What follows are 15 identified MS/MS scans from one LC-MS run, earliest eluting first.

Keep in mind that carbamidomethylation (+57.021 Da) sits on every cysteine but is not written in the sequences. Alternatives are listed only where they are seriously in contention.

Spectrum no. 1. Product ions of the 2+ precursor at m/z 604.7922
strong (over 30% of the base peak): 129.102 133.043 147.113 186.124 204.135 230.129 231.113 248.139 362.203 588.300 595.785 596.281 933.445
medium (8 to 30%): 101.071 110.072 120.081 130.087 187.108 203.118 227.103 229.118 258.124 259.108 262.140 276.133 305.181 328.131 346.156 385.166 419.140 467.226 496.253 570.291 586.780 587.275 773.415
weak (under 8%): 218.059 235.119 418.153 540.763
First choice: QFCGKPEGTGK [99%]
PTMs: only the fixed ones
Chemical formula: C51H81N15O17S
Calculated mass: 1207.5656 Da
Backbone bonds with an ion: 8 of 10
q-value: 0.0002
Protein's organism: Salmo salar
Assigned peaks: a1+ = 101.071 | Imm-F = 120.081 | y1-H2O+ = 129.102 | y1-NH3+ = 130.087 | Imm-C(cam) = 133.043 | y1+ = 147.113 | y2-H2O+ = 186.124 | y2-NH3+ = 187.108 | y2+ = 204.135 | int CG = 218.059 | int PE = 227.103 | a2+ = 248.139 | b2-H2O+ = 258.124 | b2-NH3+ = 259.108 | b2+ = 276.133 | y3+ = 305.181 | int CGK = 346.156 | y4+ = 362.203 | b3-H2O+ = 418.153 | b3-NH3+ = 419.140 | y9++ = 467.226 | y10++ = 540.763 | y6-H2O+ = 570.291 | y6+ = 588.300 | precursor-H2O++ = 595.785 | precursor-NH3++ = 596.281 | y8+ = 773.415 | y9+ = 933.445

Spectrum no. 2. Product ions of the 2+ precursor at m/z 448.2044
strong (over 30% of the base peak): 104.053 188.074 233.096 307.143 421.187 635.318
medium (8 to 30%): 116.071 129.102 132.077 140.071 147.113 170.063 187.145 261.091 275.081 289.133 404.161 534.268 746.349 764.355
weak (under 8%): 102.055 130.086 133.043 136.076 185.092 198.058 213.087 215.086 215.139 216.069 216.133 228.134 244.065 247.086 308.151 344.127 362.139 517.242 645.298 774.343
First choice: METLNCK [99%]
PTMs: only the fixed ones
Chemical formula: C35H62N10O13S2
Calculated mass: 894.3939 Da
Backbone bonds with an ion: 6 of 6
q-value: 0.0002
Protein's organism: Salmo salar
Assigned peaks: Imm-E = 102.055 | Imm-M = 104.053 | y1-H2O+ = 129.102 | y1-NH3+ = 130.086 | Imm-C(cam) = 133.043 | y1+ = 147.113 | int TL-CO = 187.145 | int TL = 215.139 | int LN = 228.134 | a2+ = 233.096 | int NC-CO = 247.086 | b2+ = 261.091 | int NC = 275.081 | y2-H2O+ = 289.133 | y2+ = 307.143 | b3-H2O+ = 344.127 | b3+ = 362.139 | y3-NH3+ = 404.161 | y3+ = 421.187 | y4-NH3+ = 517.242 | y4+ = 534.268 | y5+ = 635.318 | y6-H2O+ = 746.349 | y6+ = 764.355

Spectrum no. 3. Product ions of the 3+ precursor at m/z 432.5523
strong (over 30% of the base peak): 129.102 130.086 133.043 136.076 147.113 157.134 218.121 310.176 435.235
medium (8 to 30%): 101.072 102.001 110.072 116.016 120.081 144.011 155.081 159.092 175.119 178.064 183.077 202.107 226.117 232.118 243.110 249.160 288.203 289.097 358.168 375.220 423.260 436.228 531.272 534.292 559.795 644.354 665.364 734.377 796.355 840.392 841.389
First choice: CQDKVNQLYK [99%]
PTMs: only the fixed ones
Chemical formula: C55H90N16O18S
Calculated mass: 1294.6340 Da
Backbone bonds with an ion: 5 of 9
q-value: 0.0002
Protein's organism: Salmo salar
Assigned peaks: Imm-Q = 101.072 | y1-H2O+ = 129.102 | y1-NH3+ = 130.086 | a1+ = 133.043 | Imm-Y = 136.076 | y1+ = 147.113 | b2+ = 289.097 | y2+ = 310.176 | y3+ = 423.260 | y4-NH3+ = 534.292 | y9-NH3++ = 559.795 | y5+ = 665.364

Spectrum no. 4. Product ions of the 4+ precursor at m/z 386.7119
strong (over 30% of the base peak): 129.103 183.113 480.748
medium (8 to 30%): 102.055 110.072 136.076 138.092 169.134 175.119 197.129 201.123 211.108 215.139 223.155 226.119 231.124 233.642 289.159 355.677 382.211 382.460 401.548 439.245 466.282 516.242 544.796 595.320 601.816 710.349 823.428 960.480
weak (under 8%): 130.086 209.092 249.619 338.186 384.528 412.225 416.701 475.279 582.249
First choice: EVLNKHIDEYRK [99%]
PTMs: none
Chemical formula: C68H110N20O21
Calculated mass: 1542.8154 Da
Backbone bonds with an ion: 8 of 11
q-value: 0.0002
Assigned peaks: a1+ = 102.055 | Imm-H = 110.072 | y1-H2O+ = 129.103 | y1-NH3+ = 130.086 | Imm-Y = 136.076 | a2+ = 201.123 | b2-H2O+ = 211.108 | y3++ = 233.642 | y4-H2O++ = 289.159 | y5++ = 355.677 | precursor-H2O++++ = 382.211 | precursor-NH3++++ = 382.460 | y9+++ = 401.548 | y6++ = 412.225 | y10+++ = 439.245 | y3+ = 466.282 | y7++ = 480.748 | y8++ = 544.796 | y4+ = 595.320 | y9++ = 601.816 | y5+ = 710.349 | y6+ = 823.428 | y7+ = 960.480

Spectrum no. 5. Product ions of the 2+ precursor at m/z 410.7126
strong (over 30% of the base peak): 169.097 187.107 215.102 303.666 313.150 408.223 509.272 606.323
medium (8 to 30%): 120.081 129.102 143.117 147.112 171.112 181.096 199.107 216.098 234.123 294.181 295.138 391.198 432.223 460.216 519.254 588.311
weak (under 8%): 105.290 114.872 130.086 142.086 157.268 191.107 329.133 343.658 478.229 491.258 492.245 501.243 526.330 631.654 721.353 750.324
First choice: VDPTNFK [99%]
PTMs: none
Chemical formula: C37H57N9O12
Calculated mass: 819.4127 Da
Backbone bonds with an ion: 6 of 6
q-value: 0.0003
Assigned peaks: Imm-F = 120.081 | y1-H2O+ = 129.102 | y1-NH3+ = 130.086 | y1+ = 147.112 | int PT-CO = 171.112 | int PT-H2O = 181.096 | a2+ = 187.107 | int PT = 199.107 | b2+ = 215.102 | int TN = 216.098 | y2+ = 294.181 | int PTN-H2O = 295.138 | y5++ = 303.666 | int PTN = 313.150 | y3-NH3+ = 391.198 | y3+ = 408.223 | int PTNF = 460.216 | y4-H2O+ = 491.258 | y4-NH3+ = 492.245 | y4+ = 509.272 | y5-H2O+ = 588.311 | y5+ = 606.323 | y6+ = 721.353

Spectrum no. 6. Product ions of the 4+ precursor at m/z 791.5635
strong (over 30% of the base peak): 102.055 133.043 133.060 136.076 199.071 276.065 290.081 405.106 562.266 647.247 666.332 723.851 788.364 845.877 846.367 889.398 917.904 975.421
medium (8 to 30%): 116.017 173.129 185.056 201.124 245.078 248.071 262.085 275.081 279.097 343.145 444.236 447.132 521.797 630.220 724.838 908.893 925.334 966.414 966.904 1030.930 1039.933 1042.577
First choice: LSCNGDYDCEDGSDEDCEPVRKPCGTK [99%]
PTMs: only the fixed ones
Chemical formula: C123H191N37O53S4
Calculated mass: 3162.2271 Da
Backbone bonds with an ion: 13 of 26
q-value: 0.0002
Protein's organism: Salmo salar
Assigned peaks: Imm-E = 102.055 | Imm-C(cam) = 133.043 | Imm-Y = 136.076 | a2+ = 173.129 | b2+ = 201.124 | int ED = 245.078 | int SC = 248.071 | int CE-CO = 262.085 | int CN = 275.081 | int DC = 276.065 | int DY = 279.097 | int CE = 290.081 | b3-H2O+ = 343.145 | int DCE = 405.106 | int CNGD = 447.132 | y9++ = 521.797 | y5+ = 562.266 | b6-NH3+ = 630.220 | b6+ = 647.247 | y11++ = 666.332 | y12++ = 723.851 | y13++ = 788.364 | y14++ = 845.877 | y15++ = 889.398 | y16-H2O++ = 908.893 | y16++ = 917.904 | b8+ = 925.334 | y17-H2O++ = 966.414 | y17-NH3++ = 966.904 | y17++ = 975.421 | y18-H2O++ = 1030.930 | y18++ = 1039.933 | y9+ = 1042.577

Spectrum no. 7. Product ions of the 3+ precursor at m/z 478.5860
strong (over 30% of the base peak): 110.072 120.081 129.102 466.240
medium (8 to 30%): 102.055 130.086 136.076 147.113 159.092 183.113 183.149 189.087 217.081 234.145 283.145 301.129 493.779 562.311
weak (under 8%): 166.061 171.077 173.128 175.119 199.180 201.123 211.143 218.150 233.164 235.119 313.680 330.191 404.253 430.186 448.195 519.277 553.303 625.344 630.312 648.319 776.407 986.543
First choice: FYHPLKEDGSLK [99%]
PTMs: none
Chemical formula: C67H100N16O19
Calculated mass: 1432.7351 Da
Backbone bonds with an ion: 7 of 11
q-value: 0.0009
Protein's organism: Salmo salar
Assigned peaks: Imm-E = 102.055 | Imm-H = 110.072 | Imm-F = 120.081 | y1-H2O+ = 129.102 | y1-NH3+ = 130.086 | Imm-Y = 136.076 | y1+ = 147.113 | int SL-CO = 173.128 | int SL-H2O = 183.113 | int PL-CO = 183.149 | int SL = 201.123 | int PL = 211.143 | int HP = 235.119 | a2+ = 283.145 | int YH = 301.129 | y4+ = 404.253 | b3-H2O+ = 430.186 | b3+ = 448.195 | y9++ = 493.779 | y5+ = 519.277 | y10-H2O++ = 553.303 | y10++ = 562.311 | y6-H2O+ = 630.312 | y6+ = 648.319 | y7+ = 776.407 | y9+ = 986.543

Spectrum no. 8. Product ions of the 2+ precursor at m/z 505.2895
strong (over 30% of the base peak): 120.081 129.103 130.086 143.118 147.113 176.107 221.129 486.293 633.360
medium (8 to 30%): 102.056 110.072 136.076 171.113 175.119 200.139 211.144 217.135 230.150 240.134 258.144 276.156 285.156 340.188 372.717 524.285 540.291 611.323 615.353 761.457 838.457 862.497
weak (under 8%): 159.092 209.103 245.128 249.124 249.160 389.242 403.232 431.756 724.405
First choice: FTKFPLEK [99%]
PTMs: none
Chemical formula: C50H76N10O12
Calculated mass: 1008.5644 Da
Backbone bonds with an ion: 7 of 7
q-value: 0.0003
Protein's organism: Salmo salar
Assigned peaks: Imm-E = 102.056 | Imm-F = 120.081 | y1-H2O+ = 129.103 | y1-NH3+ = 130.086 | y1+ = 147.113 | int PL = 211.144 | int FP-CO = 217.135 | a2+ = 221.129 | int TK = 230.150 | int FP = 245.128 | b2+ = 249.124 | y2-H2O+ = 258.144 | y2+ = 276.156 | int PLE = 340.188 | y6-NH3++ = 372.717 | y3+ = 389.242 | y7++ = 431.756 | y4+ = 486.293 | b4+ = 524.285 | y5-H2O+ = 615.353 | y5+ = 633.360 | y6+ = 761.457 | y7+ = 862.497

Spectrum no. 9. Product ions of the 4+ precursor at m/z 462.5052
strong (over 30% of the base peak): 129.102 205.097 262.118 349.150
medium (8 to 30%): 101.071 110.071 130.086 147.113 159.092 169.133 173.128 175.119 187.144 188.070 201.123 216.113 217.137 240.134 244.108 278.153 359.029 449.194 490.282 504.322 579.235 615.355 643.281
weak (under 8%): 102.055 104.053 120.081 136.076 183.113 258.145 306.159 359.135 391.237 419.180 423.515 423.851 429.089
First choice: KQLKGEDETSVQLIMK [90%]
PTMs: none
Chemical formula: C79H139N21O27S
Calculated mass: 1845.9870 Da
Backbone bonds with an ion: 4 of 15
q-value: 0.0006
Protein's organism: Salmo salar
Assigned peaks: Imm-Q = 101.071 | Imm-E = 102.055 | Imm-M = 104.053 | b2-H2O++ = 120.081 | y1-H2O+ = 129.102 | y1-NH3+ = 130.086 | y1+ = 147.113 | b2-NH3+ = 240.134 | y2+ = 278.153 | y3+ = 391.237 | y4+ = 504.322 | y5-NH3+ = 615.355

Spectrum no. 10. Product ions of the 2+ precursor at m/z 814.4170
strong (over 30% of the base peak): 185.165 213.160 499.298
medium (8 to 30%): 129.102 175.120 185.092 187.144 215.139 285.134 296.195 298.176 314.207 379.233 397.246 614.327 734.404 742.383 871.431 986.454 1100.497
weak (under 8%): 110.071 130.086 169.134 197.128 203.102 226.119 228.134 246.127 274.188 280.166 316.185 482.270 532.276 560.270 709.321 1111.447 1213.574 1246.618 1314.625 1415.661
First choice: VITTLNDEQDPQVR [99%]
PTMs: none
Chemical formula: C68H114N20O26
Calculated mass: 1626.8213 Da
Backbone bonds with an ion: 11 of 13
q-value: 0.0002
Protein's organism: Salmo salar
Assigned peaks: y1+ = 175.120 | int TT-H2O = 185.092 | a2+ = 185.165 | int IT-CO = 187.144 | int IT-H2O = 197.128 | int TT = 203.102 | b2+ = 213.160 | int IT = 215.139 | int PQ = 226.119 | int LN = 228.134 | y2+ = 274.188 | b3-H2O+ = 296.195 | int ITT-H2O = 298.176 | b3+ = 314.207 | int ITT = 316.185 | b4-H2O+ = 397.246 | y4-NH3+ = 482.270 | y4+ = 499.298 | y5+ = 614.327 | y6+ = 742.383 | y7+ = 871.431 | y8+ = 986.454 | y9+ = 1100.497 | y10+ = 1213.574 | y11+ = 1314.625

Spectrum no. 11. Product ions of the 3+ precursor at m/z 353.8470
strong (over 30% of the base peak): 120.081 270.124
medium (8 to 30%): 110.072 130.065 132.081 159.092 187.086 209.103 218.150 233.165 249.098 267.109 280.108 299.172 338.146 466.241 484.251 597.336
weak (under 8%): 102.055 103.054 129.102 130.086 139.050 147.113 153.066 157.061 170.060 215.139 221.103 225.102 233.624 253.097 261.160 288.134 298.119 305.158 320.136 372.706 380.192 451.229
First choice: EWFIEHAK [99%]
PTMs: none
Chemical formula: C51H70N12O13
Calculated mass: 1058.5185 Da
Backbone bonds with an ion: 5 of 7
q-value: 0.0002
Protein's organism: Salmo salar
Assigned peaks: a1+ = 102.055 | Imm-H = 110.072 | Imm-F = 120.081 | y1-H2O+ = 129.102 | y1-NH3+ = 130.086 | y1+ = 147.113 | Imm-W = 159.092 | int HA = 209.103 | y2+ = 218.150 | int FI-CO = 233.165 | y4-H2O++ = 233.624 | int EH-H2O = 249.098 | int FI = 261.160 | int EH = 267.109 | a2+ = 288.134 | b2-H2O+ = 298.119 | y5++ = 299.172 | int EHA-H2O = 320.136 | int EHA = 338.146 | y6++ = 372.706 | int IEH = 380.192 | int IEHA = 451.229 | y4-H2O+ = 466.241 | y4+ = 484.251 | y5+ = 597.336

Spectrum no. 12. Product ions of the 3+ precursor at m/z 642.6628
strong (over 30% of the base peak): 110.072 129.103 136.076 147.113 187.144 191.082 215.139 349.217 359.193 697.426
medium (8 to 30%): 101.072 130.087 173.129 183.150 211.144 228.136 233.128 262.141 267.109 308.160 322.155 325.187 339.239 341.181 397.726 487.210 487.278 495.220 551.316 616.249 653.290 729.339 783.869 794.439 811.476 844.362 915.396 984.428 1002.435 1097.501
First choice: YWHEIDASLNPLKPDK [99%]
PTMs: none
Chemical formula: C89H132N22O26
Calculated mass: 1924.9683 Da
Backbone bonds with an ion: 11 of 15
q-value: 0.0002
Protein's organism: Salmo salar
Assigned peaks: Imm-H = 110.072 | y1-H2O+ = 129.103 | y1-NH3+ = 130.087 | Imm-Y = 136.076 | y1+ = 147.113 | int PL-CO = 183.150 | int PL = 211.144 | int LN = 228.136 | y2+ = 262.141 | int HE = 267.109 | a2+ = 322.155 | int LNP = 325.187 | int PLK = 339.239 | y3-H2O+ = 341.181 | y6++ = 349.217 | y3+ = 359.193 | y7-NH3++ = 397.726 | b3+ = 487.210 | int HEID = 495.220 | int PLKPD = 551.316 | b4+ = 616.249 | y6+ = 697.426 | b5+ = 729.339 | y7-NH3+ = 794.439 | y7+ = 811.476 | b6+ = 844.362 | b7+ = 915.396 | b8-H2O+ = 984.428 | b8+ = 1002.435 | b9-H2O+ = 1097.501

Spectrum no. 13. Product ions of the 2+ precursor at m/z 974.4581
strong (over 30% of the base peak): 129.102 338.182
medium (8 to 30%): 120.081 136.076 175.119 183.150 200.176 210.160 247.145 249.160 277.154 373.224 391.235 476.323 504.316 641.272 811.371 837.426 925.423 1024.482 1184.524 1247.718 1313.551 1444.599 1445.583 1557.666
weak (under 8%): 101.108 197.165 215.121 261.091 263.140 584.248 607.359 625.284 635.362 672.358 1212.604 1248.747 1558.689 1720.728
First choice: KVYLMECVNGIGMDYR [99%]
PTMs: only the fixed ones
Chemical formula: C84H134N22O25S3
Calculated mass: 1946.9053 Da
Backbone bonds with an ion: 12 of 15
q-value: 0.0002
Protein's organism: Salmo salar
Assigned peaks: a1+ = 101.108 | Imm-Y = 136.076 | y1+ = 175.119 | a2+ = 200.176 | b2-H2O+ = 210.160 | int YL-CO = 249.160 | int ME = 261.091 | int VY = 263.140 | int YL = 277.154 | y2+ = 338.182 | b3-H2O+ = 373.224 | b3+ = 391.235 | a4+ = 476.323 | b4+ = 504.316 | y4+ = 584.248 | a5+ = 607.359 | b5+ = 635.362 | y5+ = 641.272 | y7+ = 811.371 | y8+ = 925.423 | y9+ = 1024.482 | y10+ = 1184.524 | y11+ = 1313.551 | y12+ = 1444.599 | y13+ = 1557.666 | y14+ = 1720.728

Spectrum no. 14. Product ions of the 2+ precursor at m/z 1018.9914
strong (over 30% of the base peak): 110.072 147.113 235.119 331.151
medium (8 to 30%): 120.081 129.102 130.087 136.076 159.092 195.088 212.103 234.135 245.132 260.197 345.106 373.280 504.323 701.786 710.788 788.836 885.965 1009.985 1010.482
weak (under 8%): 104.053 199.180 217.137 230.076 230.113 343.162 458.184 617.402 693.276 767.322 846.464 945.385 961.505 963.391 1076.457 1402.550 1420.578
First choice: HPNYSSYNIDNDIMLIK [99%]
PTMs: none
Chemical formula: C90H137N23O29S
Calculated mass: 2035.9673 Da
Backbone bonds with an ion: 9 of 16
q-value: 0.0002
Assigned peaks: Imm-M = 104.053 | Imm-H = 110.072 | y1-H2O+ = 129.102 | y1-NH3+ = 130.087 | Imm-Y = 136.076 | y1+ = 147.113 | int PN = 212.103 | int IM-CO = 217.137 | int DN = 230.076 | b2+ = 235.119 | int IM = 245.132 | y2+ = 260.197 | b3-H2O+ = 331.151 | int NID = 343.162 | int DND = 345.106 | y3+ = 373.280 | y4+ = 504.323 | y5+ = 617.402 | b12-H2O++ = 701.786 | b12++ = 710.788 | b13++ = 767.322 | y7+ = 846.464 | b8-H2O+ = 945.385 | y8+ = 961.505 | b8+ = 963.391 | precursor-H2O++ = 1009.985 | precursor-NH3++ = 1010.482 | b12-H2O+ = 1402.550 | b12+ = 1420.578

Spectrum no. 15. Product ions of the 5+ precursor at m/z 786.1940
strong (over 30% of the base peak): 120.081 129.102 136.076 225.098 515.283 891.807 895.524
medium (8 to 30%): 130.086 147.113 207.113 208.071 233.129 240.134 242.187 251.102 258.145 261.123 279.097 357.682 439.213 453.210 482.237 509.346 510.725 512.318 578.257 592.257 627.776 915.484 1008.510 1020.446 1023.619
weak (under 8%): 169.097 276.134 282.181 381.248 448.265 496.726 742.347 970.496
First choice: SHKEPYYDYAGAFQCLKDGAGDVAFIKPLAVPAAEK [90%]
PTMs: only the fixed ones
Chemical formula: C180H268N44O53S
Calculated mass: 3925.9349 Da
Backbone bonds with an ion: 11 of 35
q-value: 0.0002
Assigned peaks: Imm-F = 120.081 | y1-H2O+ = 129.102 | y1-NH3+ = 130.086 | Imm-Y = 136.076 | y1+ = 147.113 | int PA = 169.097 | b2+ = 225.098 | int PY-CO = 233.129 | int PAA = 240.134 | int LK = 242.187 | int YD-CO = 251.102 | y5++ = 258.145 | int PY = 261.123 | int FQ = 276.134 | int YD = 279.097 | int PLA = 282.181 | int PLAV = 381.248 | y9++ = 448.265 | b7++ = 453.210 | b4+ = 482.237 | b8++ = 510.725 | y10++ = 512.318 | y5+ = 515.283 | b9++ = 592.257 | b10++ = 627.776 | b6+ = 742.347 | y26+++ = 891.807 | y9+ = 895.524 | y27+++ = 915.484 | b8+ = 1020.446 | y10+ = 1023.619

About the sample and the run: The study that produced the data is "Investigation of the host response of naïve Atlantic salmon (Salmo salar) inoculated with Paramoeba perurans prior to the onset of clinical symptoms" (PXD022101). The specimen is from Salmo salar. Conditions of this sample: material: blood serum. Digestion: trypsin. The peptide ions were fragmented by HCD; the mass spectrometer was Q Exactive.